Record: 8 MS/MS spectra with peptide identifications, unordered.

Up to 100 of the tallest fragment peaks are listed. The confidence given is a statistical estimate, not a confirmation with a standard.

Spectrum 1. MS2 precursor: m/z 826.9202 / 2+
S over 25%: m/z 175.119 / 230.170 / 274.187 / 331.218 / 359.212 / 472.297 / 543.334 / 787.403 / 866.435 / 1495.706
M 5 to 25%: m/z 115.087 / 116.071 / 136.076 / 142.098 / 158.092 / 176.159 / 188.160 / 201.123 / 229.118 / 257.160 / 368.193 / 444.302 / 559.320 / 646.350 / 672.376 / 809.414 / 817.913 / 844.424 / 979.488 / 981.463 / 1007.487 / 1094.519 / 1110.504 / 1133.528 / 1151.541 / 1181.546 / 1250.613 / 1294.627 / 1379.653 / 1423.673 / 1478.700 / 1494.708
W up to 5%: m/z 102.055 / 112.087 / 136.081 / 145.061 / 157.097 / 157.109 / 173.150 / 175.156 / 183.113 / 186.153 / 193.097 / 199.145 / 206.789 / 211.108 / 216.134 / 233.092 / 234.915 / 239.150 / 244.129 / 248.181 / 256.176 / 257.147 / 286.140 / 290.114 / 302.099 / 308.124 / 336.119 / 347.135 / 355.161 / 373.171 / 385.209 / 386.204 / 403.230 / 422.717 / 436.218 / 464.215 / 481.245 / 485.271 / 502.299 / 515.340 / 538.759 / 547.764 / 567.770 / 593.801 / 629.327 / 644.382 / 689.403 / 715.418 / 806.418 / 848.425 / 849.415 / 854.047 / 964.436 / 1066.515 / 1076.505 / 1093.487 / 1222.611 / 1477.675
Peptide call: (tmt)-ELAEDGYSGVEVR
Estimated confidence: 99%
Mods: a TMT 6/10/11-plex tag on the N-terminus
Protein match: Small ribosomal subunit protein uS3 (Rps3, P62908)
Peak identities:
175.119  y1
274.187  y2
403.230  y3
502.299  y4
559.320  y5
646.350  y6
809.414  y7
866.435  y8
981.463  y9
1110.504  y10
1181.546  y11
1294.627  y12
359.212  b1
472.297  b2
543.334  b3
672.376  b4
787.403  b5
844.424  b6
1007.487  b7
1094.519  b8
1151.541  b9
1250.613  b10
1379.653  b11
157.109  y1-H2O
158.092  y1-NH3
256.176  y2-H2O
257.160  y2-NH3
386.204  y3-NH3
485.271  y4-NH3
629.327  y6-NH3
848.425  y8-H2O
849.415  y8-NH3
964.436  y9-NH3
1093.487  y10-NH3
1076.505  b8-H2O
1133.528  b9-H2O
331.218  a1
444.302  a2
515.340  a3
644.382  a4
979.488  a7
1222.611  a10
817.913  prec-H2O^2
145.061  internal SG
157.097  internal GV
201.123  internal VE-CO
211.108  internal VE-H2O
229.118  internal VE
244.129  internal SGV
286.140  internal GVE
290.114  internal GYS-H2O
302.099  internal EDG
308.124  internal GYS
336.119  internal DGY
373.171  internal SGVE
385.209  internal GVEV
102.055  Imm-E
112.087  Imm-R-NH3
136.076  Imm-Y
230.170  intact tag

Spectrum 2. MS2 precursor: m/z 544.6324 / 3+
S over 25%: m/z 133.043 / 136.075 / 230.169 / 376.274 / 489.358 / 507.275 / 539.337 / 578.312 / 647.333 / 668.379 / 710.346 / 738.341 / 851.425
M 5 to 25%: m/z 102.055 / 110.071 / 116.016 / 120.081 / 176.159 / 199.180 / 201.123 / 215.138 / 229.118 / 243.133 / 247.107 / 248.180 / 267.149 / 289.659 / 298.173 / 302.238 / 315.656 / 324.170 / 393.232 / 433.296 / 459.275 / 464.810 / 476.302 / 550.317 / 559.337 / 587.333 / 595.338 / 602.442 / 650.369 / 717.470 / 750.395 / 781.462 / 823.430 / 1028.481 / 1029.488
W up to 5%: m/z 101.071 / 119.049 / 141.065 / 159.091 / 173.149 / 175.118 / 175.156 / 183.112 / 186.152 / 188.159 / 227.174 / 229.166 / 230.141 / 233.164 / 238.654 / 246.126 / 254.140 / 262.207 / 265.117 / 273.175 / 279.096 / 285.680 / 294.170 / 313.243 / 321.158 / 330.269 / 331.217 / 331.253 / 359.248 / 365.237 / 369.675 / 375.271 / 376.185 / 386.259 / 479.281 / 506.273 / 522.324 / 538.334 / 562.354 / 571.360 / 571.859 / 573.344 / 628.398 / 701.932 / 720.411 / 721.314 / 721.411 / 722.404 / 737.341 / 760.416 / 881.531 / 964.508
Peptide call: (tmt)-YNAC(cam)ILEYK(tmt)
Estimated confidence: 99%
Mods: a TMT 6/10/11-plex tag on the N-terminus, carbamidomethylation on C4 and a TMT 6/10/11-plex tag on K9
Protein match: DNA damage-binding protein 1 (Ddb1, Q3U1J4)
Peak identities:
376.274  y1
539.337  y2
668.379  y3
781.462  y4
393.232  b1
507.275  b2
578.312  b3
738.341  b4
851.425  b5
964.508  b6
359.248  y1-NH3
650.369  y3-H2O
721.314  b4-NH3
365.237  a1
479.281  a2
550.317  a3
710.346  a4
823.430  a5
199.180  internal IL-CO
215.138  internal LE-CO
227.174  internal IL
243.133  internal LE
102.055  Imm-E
133.043  Imm-C(cam)
136.075  Imm-Y
230.169  intact tag

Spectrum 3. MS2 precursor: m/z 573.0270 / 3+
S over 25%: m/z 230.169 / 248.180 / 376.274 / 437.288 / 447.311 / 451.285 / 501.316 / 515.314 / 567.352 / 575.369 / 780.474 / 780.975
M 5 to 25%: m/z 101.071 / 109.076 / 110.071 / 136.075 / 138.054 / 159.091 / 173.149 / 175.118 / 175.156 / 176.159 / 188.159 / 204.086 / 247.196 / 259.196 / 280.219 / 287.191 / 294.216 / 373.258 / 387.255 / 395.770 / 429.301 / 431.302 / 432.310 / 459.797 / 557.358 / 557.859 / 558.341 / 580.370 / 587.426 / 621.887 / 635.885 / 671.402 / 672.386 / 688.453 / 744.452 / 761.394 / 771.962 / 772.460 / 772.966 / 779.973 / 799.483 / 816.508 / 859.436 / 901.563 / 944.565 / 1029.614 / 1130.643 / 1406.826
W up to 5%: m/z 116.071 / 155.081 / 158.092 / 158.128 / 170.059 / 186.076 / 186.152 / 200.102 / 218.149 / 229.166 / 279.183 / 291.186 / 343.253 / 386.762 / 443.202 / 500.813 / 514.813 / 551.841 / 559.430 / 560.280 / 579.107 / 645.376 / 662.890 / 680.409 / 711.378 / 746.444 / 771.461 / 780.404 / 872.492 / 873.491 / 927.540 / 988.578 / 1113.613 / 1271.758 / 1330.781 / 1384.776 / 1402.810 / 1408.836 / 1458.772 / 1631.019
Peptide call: (tmt)-K(tmt)WQQLQAK(tmt)
Estimated confidence: 99%
Mods: a TMT 6/10/11-plex tag on the N-terminus, a TMT 6/10/11-plex tag on K1 and a TMT 6/10/11-plex tag on K8
Protein match: Pre-mRNA-processing-splicing factor 8 (Prpf8, Q99PV0)
Peak identities:
376.274  y1
447.311  y2
575.369  y3
688.453  y4
816.508  y5
944.565  y6
1130.643  y7
587.426  b1
294.216  b1^2
387.255  b2^2
901.563  b3
451.285  b3^2
1029.614  b4
515.314  b4^2
635.885  b6^2
671.402  b7^2
429.301  y2-H2O
557.358  y3-H2O
558.341  y3-NH3
799.483  y5-NH3
927.540  y6-NH3
1113.613  y7-NH3
662.890  b7-NH3^2
559.430  a1
567.352  prec-NH3^3
443.202  internal WQQ
101.071  Imm-Q
159.091  Imm-W
230.169  intact tag

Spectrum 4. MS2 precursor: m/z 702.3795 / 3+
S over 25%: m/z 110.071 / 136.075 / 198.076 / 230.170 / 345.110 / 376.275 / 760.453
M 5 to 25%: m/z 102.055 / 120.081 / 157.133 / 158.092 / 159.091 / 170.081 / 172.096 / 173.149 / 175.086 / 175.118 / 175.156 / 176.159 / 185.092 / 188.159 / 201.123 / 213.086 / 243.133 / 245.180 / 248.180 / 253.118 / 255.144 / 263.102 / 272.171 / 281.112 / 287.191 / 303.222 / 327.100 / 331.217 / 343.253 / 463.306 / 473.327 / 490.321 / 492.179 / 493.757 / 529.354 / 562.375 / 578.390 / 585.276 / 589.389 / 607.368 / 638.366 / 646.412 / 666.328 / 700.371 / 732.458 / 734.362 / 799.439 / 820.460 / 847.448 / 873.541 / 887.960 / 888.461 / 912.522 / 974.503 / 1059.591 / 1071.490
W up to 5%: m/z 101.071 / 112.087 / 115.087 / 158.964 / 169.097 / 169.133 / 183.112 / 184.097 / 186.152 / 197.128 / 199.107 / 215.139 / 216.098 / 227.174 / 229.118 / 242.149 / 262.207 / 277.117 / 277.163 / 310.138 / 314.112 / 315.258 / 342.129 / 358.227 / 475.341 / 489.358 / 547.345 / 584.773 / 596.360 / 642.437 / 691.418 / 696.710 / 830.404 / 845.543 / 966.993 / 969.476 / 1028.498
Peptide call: (tmt)-TPSEADRWLEEVSK(tmt)
Estimated confidence: 99%
Mods: a TMT 6/10/11-plex tag on the N-terminus and a TMT 6/10/11-plex tag on K14
Protein match: Protein numb homolog (Numb, Q9QZS3)
Peak identities:
376.275  y1
463.306  y2
562.375  y3
691.418  y4
820.460  y5
638.366  y8^2
887.960  y13^2
331.217  b1
830.404  b6
493.757  b7^2
969.476  b7-NH3
303.222  a1
696.710  prec-NH3^3
102.055  Imm-E
112.087  Imm-R-NH3
159.091  Imm-W
230.170  intact tag
888.461  y13^2 iso1

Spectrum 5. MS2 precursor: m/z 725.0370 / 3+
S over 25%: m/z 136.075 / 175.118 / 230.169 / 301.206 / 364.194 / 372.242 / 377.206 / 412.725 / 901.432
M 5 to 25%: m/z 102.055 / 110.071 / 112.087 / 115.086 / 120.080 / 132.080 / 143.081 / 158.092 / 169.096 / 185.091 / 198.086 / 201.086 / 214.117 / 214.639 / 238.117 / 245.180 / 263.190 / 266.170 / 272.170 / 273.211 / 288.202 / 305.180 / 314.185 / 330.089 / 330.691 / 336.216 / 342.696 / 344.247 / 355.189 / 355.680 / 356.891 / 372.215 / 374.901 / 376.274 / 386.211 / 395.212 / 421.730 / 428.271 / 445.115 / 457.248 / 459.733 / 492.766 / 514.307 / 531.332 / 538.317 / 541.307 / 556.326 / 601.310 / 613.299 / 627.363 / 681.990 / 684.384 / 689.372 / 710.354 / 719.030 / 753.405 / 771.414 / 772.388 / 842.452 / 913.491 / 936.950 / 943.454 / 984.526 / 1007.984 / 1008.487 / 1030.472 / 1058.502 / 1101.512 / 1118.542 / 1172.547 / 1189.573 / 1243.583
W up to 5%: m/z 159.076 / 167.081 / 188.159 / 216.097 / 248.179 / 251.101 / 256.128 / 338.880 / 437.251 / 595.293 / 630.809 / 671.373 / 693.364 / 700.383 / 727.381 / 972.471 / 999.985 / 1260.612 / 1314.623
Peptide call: (tmt)-AAPSAGSAAAAAEEEESRLR
Estimated confidence: 99%
Mods: a TMT 6/10/11-plex tag on the N-terminus
Protein match: U3 small nucleolar RNA-associated protein 18 homolog (Utp18, Q5SSI6)
Peak identities:
175.118  y1
288.202  y2
531.332  y4
266.170  y4^2
330.691  y5^2
395.212  y6^2
459.733  y7^2
1118.542  y9
1189.573  y10
595.293  y10^2
1260.612  y11
630.809  y11^2
901.432  y18^2
936.950  y19^2
301.206  b1
372.242  b2
556.326  b4
627.363  b5
684.384  b6
771.414  b7
842.452  b8
913.491  b9
984.526  b10
943.454  b18^2
999.985  b19^2
158.092  y1-NH3
514.307  y4-NH3
772.388  y6-NH3
386.211  y6-H2O^2
1030.472  y8-NH3
1101.512  y9-NH3
1172.547  y10-NH3
1243.583  y11-NH3
1314.623  y12-NH3
538.317  b4-H2O
753.405  b7-H2O
273.211  a1
344.247  a2
719.030  prec-H2O^3
115.086  internal AA-CO
143.081  internal AA
159.076  internal SA
167.081  internal PS-H2O
169.096  internal AP
185.091  internal PS
198.086  internal SAG-H2O
201.086  internal AE
214.117  internal AAA
216.097  internal SAG
238.117  internal APS-H2O
256.128  internal APS
102.055  Imm-E
112.087  Imm-R-NH3
230.169  intact tag

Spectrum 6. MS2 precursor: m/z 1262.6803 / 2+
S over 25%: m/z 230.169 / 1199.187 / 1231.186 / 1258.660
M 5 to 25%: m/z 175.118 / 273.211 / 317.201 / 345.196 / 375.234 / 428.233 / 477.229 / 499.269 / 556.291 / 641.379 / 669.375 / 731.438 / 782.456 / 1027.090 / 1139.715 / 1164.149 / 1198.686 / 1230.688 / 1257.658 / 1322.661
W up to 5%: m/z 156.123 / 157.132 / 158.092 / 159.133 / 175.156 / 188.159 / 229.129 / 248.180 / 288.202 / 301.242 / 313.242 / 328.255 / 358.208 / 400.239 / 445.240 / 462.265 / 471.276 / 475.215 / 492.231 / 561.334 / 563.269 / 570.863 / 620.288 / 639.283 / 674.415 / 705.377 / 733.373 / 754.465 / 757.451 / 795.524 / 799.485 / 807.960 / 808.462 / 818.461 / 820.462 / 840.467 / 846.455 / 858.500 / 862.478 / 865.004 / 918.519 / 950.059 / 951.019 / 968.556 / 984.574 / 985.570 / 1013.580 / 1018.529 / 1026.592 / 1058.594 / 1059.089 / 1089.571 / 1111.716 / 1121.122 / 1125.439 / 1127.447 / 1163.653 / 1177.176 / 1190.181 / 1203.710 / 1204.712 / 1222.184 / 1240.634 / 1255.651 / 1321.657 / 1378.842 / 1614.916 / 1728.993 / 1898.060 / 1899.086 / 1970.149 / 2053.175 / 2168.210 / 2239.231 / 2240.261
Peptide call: (tmt)-DM(ox)AGLLK(tmt)PAAC(cam)TM(ox)LVSSLR
Estimated confidence: 90%
Mods: a TMT 6/10/11-plex tag on the N-terminus, oxidation on M2, a TMT 6/10/11-plex tag on K7, carbamidomethylation on C11 and oxidation on M13
Peak identities:
175.118  y1
288.202  y2
375.234  y3
462.265  y4
561.334  y5
674.415  y6
1321.657  y12
345.196  b1
492.231  b2
563.269  b3
620.288  b4
733.373  b5
846.455  b6
1203.710  b7
158.092  y1-NH3
358.208  y3-NH3
445.240  y4-NH3
757.451  y7-CH4SO
858.500  y8-CH4SO
1018.529  y9-CH4SO
1089.571  y10-CH4SO
1257.658  y12-CH4SO
1614.916  y13-CH4SO
428.233  b2-CH4SO
499.269  b3-CH4SO
556.291  b4-CH4SO
669.375  b5-CH4SO
782.456  b6-CH4SO
1139.715  b7-CH4SO
1378.842  b10-CH4SO
317.201  a1
705.377  a5
818.461  a6
1230.688  prec-CH4SO^2
230.169  intact tag
1204.712  b7 iso1
1258.660  y12-CH4SO iso1

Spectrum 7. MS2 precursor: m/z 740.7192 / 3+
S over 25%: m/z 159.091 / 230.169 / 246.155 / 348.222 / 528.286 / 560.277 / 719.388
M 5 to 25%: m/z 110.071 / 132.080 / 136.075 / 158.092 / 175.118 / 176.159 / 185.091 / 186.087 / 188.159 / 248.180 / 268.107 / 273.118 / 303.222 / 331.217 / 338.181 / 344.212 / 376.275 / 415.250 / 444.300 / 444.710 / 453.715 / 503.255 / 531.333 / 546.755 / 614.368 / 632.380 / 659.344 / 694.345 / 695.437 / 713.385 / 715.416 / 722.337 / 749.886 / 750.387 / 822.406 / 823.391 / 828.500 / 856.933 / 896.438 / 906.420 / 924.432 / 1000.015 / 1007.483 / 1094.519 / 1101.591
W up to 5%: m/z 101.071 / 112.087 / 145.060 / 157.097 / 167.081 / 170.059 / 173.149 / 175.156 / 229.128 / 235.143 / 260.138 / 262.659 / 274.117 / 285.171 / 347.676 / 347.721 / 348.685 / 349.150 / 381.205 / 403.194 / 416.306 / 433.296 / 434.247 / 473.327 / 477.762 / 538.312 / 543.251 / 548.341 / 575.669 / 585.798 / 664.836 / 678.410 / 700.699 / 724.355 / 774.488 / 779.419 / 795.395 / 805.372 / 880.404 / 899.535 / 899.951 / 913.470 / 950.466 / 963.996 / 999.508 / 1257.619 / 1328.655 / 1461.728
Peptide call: (tmt)-TLSTM(ox)IASDTSGDYRK(tmt)
Estimated confidence: 99%
Mods: a TMT 6/10/11-plex tag on the N-terminus, oxidation on M5 and a TMT 6/10/11-plex tag on K16
Protein match: Annexin A7 (Anxa7, Q07076)
Peak identities:
376.275  y1
695.437  y3
348.222  y3^2
434.247  y5^2
477.762  y6^2
528.286  y7^2
585.798  y8^2
1257.619  y9
1328.655  y10
664.836  y10^2
331.217  b1
444.300  b2
531.333  b3
632.380  b4
779.419  b5
678.410  y3-NH3
614.368  b4-H2O
715.416  b5-CH4SO
828.500  b6-CH4SO
899.535  b7-CH4SO
1101.591  b9-CH4SO
1461.728  b13-CH4SO
303.222  a1
416.306  a2
719.388  prec-CH4SO^3
112.087  Imm-R-NH3
136.075  Imm-Y
230.169  intact tag

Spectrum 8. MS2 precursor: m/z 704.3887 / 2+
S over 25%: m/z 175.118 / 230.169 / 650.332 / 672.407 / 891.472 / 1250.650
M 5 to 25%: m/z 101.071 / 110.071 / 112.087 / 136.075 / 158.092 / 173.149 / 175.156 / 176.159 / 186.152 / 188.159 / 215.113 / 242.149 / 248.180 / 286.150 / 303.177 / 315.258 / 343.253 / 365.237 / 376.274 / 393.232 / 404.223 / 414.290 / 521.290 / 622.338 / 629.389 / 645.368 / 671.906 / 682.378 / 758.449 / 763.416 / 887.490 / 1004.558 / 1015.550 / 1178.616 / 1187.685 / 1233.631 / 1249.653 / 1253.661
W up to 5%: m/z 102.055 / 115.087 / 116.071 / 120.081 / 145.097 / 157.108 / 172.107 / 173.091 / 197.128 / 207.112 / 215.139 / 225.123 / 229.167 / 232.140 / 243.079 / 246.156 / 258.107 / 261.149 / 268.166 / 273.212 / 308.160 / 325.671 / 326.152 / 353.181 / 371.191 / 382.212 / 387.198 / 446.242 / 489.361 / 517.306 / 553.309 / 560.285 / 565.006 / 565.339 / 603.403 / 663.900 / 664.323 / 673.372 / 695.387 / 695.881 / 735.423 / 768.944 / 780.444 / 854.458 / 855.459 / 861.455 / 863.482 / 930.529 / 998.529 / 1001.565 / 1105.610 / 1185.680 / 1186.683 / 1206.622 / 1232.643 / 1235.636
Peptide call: (tmt)-YQELQITAGR
Estimated confidence: 99%
Mods: a TMT 6/10/11-plex tag on the N-terminus
Peak identities:
175.118  y1
232.140  y2
303.177  y3
404.223  y4
517.306  y5
645.368  y6
758.449  y7
887.490  y8
1015.550  y9
393.232  b1
521.290  b2
650.332  b3
763.416  b4
891.472  b5
1004.558  b6
1105.610  b7
157.108  y1-H2O
158.092  y1-NH3
215.113  y2-NH3
286.150  y3-NH3
387.198  y4-NH3
998.529  y9-NH3
365.237  a1
622.338  a3
735.423  a4
863.482  a5
695.387  prec-H2O^2
695.881  prec-NH3^2
353.181  internal QEL-H2O
371.191  internal QEL
101.071  Imm-Q
102.055  Imm-E
112.087  Imm-R-NH3
136.075  Imm-Y
230.169  intact tag

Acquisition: Sample origin: Mus musculus. Affinity purification of biotin-tagged PI3K p110δ from primary mouse CD4+ T cells, compared with control purifications from BirA-only mice, identifies the p110δ interactome. Purifications from unstimulated and TCR-stimulated cells were compared, and the interactome of naïve CD4+ T cells was compared with that of IL-2-expanded T cell blasts. Three independent experiments were TMT10plex-labelled and pooled. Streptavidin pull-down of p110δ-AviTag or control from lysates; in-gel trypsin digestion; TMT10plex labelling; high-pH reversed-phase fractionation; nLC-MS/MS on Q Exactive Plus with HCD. The sample: material: CD4+ T cell blasts; extract: streptavidin affinity purification; mixed: p110δ-AviTag vs control pull-down, unstimulated vs TCR-stimulated. Digestion protease: trypsin. MS instrument: Q Exactive Plus | fragmentation: HCD.